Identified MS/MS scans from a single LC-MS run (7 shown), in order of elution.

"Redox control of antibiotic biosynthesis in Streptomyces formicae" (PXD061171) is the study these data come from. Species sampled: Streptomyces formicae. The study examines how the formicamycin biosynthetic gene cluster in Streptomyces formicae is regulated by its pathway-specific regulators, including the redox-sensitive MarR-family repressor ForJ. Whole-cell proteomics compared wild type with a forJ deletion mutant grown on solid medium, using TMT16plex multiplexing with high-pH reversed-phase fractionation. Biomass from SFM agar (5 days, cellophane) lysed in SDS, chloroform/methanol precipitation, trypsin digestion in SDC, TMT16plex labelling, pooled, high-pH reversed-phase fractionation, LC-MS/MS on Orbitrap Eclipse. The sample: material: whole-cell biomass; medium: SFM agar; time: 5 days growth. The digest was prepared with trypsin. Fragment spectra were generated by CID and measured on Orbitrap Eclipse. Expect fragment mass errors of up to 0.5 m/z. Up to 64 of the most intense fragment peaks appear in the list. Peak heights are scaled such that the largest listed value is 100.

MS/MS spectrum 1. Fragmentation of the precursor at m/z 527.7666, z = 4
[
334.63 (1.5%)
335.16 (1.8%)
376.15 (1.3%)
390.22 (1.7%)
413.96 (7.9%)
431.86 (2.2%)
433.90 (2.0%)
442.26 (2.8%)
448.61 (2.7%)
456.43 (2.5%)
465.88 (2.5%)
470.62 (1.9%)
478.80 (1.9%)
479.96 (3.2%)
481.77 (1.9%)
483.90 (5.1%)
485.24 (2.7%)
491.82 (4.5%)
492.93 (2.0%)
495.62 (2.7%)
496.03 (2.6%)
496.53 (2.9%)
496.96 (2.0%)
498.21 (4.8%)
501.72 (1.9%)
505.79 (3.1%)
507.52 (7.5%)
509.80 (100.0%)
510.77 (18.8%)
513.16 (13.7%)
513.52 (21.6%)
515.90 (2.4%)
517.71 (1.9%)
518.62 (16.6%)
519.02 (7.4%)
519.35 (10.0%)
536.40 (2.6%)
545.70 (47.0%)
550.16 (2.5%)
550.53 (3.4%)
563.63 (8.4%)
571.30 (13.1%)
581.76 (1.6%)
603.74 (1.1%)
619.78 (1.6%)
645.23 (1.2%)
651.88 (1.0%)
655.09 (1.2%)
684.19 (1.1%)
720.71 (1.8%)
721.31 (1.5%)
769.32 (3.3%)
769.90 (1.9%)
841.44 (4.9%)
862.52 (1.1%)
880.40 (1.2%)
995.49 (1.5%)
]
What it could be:
1. (+304.21)-HEPPHQAHQSHQSQR (99%)
Monoisotopic mass: 2107.0381 Da | Backbone bonds with an ion: 3 of 14 | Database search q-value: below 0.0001 | Protein's organism: Streptomyces formicae | Residues whose order the peaks leave open: P3-Q6, A7-R15
Peak labels: y13(2+) = 769.32, y13(3+) = 513.52, b1 = 442.26, b2 = 571.30, b6(2+) = 515.90

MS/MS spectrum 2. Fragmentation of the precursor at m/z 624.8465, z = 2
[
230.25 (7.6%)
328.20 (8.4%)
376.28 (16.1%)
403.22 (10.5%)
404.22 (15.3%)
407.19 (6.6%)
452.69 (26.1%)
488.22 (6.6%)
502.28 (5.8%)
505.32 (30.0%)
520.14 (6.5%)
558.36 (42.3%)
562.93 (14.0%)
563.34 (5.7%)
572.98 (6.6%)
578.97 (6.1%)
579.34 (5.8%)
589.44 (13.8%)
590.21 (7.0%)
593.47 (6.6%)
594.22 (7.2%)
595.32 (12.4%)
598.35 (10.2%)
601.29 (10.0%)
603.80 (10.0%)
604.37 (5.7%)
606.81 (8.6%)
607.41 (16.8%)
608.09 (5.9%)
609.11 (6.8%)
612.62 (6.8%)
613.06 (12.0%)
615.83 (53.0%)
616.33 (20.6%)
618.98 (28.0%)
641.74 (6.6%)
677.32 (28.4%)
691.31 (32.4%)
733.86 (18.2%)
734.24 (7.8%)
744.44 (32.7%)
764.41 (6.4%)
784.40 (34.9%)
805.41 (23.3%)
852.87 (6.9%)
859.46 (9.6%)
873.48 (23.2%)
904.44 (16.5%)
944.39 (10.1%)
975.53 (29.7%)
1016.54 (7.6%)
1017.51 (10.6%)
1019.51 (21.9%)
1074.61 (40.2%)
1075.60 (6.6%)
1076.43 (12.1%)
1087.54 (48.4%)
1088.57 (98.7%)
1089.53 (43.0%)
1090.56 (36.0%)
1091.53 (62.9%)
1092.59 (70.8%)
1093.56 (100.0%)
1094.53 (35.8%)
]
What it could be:
1. (+304.21)-AEGENVAVR (99%)
Monoisotopic mass: 1247.6795 Da | Backbone bonds with an ion: 7 of 8 | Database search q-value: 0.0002 | Protein's organism: Streptomyces formicae | Residues whose order the peaks leave open: G3-E4
Peak labels: y5 = 558.36, y7 = 744.44, y8 = 873.48, b1 = 376.28, b2 = 505.32, b4 = 691.31, b5 = 805.41, b6 = 904.44, b7 = 975.53, b8 = 1074.61, y3-17 = 328.20, p-18(2+) = 615.83, b8 M+1 = 1075.60

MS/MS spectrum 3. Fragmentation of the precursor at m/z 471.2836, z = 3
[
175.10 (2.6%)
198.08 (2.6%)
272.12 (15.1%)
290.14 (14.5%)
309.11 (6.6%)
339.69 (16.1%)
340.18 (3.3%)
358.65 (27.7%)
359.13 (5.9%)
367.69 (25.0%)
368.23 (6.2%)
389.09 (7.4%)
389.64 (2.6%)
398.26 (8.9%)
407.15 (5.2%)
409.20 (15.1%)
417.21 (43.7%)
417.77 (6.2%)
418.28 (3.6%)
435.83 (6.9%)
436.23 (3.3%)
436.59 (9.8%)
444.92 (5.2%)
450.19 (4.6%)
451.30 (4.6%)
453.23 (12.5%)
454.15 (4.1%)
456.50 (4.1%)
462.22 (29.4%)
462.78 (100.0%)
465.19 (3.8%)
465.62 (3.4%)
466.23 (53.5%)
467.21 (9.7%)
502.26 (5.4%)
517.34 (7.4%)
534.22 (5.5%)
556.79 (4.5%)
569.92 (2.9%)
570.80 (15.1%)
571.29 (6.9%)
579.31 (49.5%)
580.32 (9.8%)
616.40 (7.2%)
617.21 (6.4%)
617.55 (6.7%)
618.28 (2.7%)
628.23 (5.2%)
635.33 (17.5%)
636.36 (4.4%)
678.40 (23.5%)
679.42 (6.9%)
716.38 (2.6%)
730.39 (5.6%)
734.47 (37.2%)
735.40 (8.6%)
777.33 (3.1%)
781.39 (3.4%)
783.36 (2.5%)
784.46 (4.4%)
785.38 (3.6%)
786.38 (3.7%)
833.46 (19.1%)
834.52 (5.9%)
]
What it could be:
1. (+304.21)-ASATVVIGHPR (99%)
Monoisotopic mass: 1410.8268 Da | Backbone bonds with an ion: 8 of 10 | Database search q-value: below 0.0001 | Protein's organism: Streptomyces formicae | Residues whose order the peaks leave open: A1-A3
Peak labels: y1 = 175.10, y2 = 272.12, y3 = 409.20, y4 = 466.23, y5 = 579.31, y5(2+) = 290.14, y6 = 678.40, y6(2+) = 339.69, b3 = 534.22, b4 = 635.33, b5 = 734.47, b5(2+) = 367.69, b6 = 833.46, b6(2+) = 417.21, b8(2+) = 502.26, b9(2+) = 570.80, b5-18 = 716.38, b5-18(2+) = 358.65, y4 M+1 = 467.21, y5 M+1 = 580.32, b4 M+1 = 636.36, y6 M+1 = 679.42, b5 M+1 = 735.40, b6 M+1 = 834.52

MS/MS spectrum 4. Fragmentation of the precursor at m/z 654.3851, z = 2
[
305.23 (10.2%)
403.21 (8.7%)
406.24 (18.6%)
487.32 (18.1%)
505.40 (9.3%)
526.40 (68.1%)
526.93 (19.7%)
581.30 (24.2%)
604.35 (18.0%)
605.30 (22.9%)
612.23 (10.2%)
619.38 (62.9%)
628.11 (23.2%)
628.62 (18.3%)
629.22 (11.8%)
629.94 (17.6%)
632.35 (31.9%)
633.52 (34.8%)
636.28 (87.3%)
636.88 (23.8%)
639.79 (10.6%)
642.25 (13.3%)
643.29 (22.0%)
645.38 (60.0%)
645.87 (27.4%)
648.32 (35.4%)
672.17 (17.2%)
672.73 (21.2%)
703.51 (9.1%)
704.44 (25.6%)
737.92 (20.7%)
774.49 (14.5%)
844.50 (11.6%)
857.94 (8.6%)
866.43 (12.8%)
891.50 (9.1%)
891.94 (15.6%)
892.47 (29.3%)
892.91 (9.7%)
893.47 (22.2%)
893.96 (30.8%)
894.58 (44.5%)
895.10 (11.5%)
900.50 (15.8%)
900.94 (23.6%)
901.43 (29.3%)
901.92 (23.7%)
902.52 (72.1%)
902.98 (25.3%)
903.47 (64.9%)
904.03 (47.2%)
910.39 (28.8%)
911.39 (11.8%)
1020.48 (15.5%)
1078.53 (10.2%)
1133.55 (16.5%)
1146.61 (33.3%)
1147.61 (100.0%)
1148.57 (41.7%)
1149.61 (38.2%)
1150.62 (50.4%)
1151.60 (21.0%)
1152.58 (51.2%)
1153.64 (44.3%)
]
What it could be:
1. (+304.21)-TQAVTSQIR (90%)
Monoisotopic mass: 1306.7530 Da | Backbone bonds with an ion: 7 of 8 | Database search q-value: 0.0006 | Protein's organism: Streptomyces formicae | Residues whose order the peaks leave open: T5-S6
Peak labels: y5 = 604.35, y6 = 703.51, y7 = 774.49, y8 = 902.52, b1 = 406.24, b3 = 605.30, b4 = 704.44, b6 = 892.47, b7 = 1020.48, b8 = 1133.55, p-18(2+) = 645.38

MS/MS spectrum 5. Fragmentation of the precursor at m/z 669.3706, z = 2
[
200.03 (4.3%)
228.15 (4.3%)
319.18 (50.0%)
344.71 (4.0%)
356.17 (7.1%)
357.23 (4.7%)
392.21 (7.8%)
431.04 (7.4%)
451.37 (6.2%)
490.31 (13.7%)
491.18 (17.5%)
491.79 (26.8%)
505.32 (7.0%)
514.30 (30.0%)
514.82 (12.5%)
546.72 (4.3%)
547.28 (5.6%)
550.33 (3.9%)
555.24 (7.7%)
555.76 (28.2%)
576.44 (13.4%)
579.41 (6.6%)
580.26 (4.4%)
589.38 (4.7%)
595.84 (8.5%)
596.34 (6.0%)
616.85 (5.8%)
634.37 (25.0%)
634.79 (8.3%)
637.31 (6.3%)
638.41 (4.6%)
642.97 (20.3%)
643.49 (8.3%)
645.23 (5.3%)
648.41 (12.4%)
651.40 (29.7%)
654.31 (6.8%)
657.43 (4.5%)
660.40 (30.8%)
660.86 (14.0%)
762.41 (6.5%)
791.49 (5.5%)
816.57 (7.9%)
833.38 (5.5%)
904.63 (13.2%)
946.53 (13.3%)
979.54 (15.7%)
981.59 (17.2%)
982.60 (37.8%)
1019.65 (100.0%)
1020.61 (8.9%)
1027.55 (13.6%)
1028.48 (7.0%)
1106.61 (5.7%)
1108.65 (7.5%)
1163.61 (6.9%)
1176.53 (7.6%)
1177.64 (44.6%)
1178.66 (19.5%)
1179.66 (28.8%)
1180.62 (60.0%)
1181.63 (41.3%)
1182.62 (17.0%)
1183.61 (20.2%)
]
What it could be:
1. (+304.21)-SLASQLDSGR (99%)
Monoisotopic mass: 1336.7271 Da | Backbone bonds with an ion: 8 of 9 | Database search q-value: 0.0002 | Protein's organism: Streptomyces formicae | Residues whose order the peaks leave open: S4-Q5
Peak labels: y3 = 319.18, y5 = 547.28, y7 = 762.41, y8 = 833.38, y9 = 946.53, b1 = 392.21, b2 = 505.32, b3 = 576.44, b5 = 791.49, b6 = 904.63, b7 = 1019.65, b8 = 1106.61, b9 = 1163.61, y6-18 = 657.43, y8-17 = 816.57, p-18(2+) = 660.40, b7 M+1 = 1020.61

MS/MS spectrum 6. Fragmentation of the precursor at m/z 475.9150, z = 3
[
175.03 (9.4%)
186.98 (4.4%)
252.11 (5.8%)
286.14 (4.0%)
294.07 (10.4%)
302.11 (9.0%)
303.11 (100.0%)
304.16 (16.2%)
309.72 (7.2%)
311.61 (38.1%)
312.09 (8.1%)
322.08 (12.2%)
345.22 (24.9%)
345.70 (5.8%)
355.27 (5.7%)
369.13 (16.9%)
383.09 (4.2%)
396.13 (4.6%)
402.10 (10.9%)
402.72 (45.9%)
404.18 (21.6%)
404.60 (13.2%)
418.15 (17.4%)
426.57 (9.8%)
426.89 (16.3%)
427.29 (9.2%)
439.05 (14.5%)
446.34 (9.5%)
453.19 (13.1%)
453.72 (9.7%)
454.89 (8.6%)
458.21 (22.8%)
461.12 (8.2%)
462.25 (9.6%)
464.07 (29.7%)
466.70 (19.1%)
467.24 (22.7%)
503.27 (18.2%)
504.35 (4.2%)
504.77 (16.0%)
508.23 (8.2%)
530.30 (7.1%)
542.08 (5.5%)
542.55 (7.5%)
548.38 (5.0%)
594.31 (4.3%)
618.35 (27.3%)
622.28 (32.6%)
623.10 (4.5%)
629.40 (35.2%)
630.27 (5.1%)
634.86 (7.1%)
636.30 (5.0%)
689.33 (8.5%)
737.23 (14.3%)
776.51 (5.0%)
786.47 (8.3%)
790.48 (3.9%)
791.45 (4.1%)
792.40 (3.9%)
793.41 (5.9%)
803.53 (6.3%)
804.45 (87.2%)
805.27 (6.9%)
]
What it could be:
1. (+304.21)-VVDADFGDQR (99%)
Monoisotopic mass: 1424.7220 Da | Backbone bonds with an ion: 8 of 9 | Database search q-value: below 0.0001 | Protein's organism: Streptomyces formicae | Residues whose order the peaks leave open: F6-G7
Peak labels: y1 = 175.03, y2 = 303.11, y3 = 418.15, y5 = 622.28, y5(2+) = 311.61, y6 = 737.23, y6(2+) = 369.13, y7(2+) = 404.60, y8(2+) = 462.25, b1 = 404.18, b2 = 503.27, b3 = 618.35, b4 = 689.33, b5 = 804.45, b5(2+) = 402.72, b7(2+) = 504.77, y2-17 = 286.14, b6-18(2+) = 467.24, b2 M+1 = 504.35, y5 M+1 = 623.10, b5 M+1 = 805.27

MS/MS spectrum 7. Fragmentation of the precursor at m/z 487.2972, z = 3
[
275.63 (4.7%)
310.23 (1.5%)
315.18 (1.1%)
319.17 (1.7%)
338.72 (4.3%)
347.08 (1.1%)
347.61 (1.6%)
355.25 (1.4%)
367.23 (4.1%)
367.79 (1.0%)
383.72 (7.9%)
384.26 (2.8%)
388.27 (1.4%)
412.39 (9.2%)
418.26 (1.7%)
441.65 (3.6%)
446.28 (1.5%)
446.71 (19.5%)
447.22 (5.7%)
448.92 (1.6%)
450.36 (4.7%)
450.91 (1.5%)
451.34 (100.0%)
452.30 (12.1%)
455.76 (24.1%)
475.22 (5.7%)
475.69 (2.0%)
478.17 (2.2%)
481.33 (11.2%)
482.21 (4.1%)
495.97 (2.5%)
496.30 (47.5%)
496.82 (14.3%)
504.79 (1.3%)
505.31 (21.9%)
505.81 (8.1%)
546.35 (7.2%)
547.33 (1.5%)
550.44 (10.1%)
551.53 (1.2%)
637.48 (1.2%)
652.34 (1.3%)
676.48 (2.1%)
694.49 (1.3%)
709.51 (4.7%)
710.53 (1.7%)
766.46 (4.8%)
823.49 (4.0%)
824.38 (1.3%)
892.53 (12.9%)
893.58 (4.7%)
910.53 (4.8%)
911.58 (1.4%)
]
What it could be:
1. (+304.21)-IQYGGSVK(+304.21) (99%)
Monoisotopic mass: 1458.8692 Da | Backbone bonds with an ion: 6 of 7 | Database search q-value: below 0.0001 | Protein's organism: Streptomyces formicae | Residues whose order the peaks leave open: I1-Q2
Peak labels: y1 = 451.34, y2 = 550.44, y2(2+) = 275.63, y4 = 694.49, b2 = 546.35, b3 = 709.51, b4 = 766.46, b4(2+) = 383.72, b5 = 823.49, b5(2+) = 412.39, b6 = 910.53, b6(2+) = 455.76, b7(2+) = 505.31, y4-18 = 676.48, y4-18(2+) = 338.72, y5-18(2+) = 367.23, b6-18 = 892.53, b6-18(2+) = 446.71, b7-18(2+) = 496.30, p-18(3+) = 481.33, y1 M+1 = 452.30, b2 M+1 = 547.33, y2 M+1 = 551.53, b3 M+1 = 710.53, b5 M+1 = 824.38, b6-18 M+1 = 893.58, b6 M+1 = 911.58